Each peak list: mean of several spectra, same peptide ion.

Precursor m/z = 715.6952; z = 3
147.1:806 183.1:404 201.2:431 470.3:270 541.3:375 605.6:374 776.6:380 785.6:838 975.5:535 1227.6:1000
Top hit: FITDVAATVN[Deamidated]HDSDIGDLLK
Assignment confidence: weak, 60%
Marked peaks:
147.1: y1
470.3: y4-18
776.6: y15-18(2+)
785.6: y15(2+)
975.5: y9
1227.6: y11

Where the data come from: The sample material stems from Zea mays. Fragmentation method: HCD. Expect fragment mass errors of up to 0.5 m/z.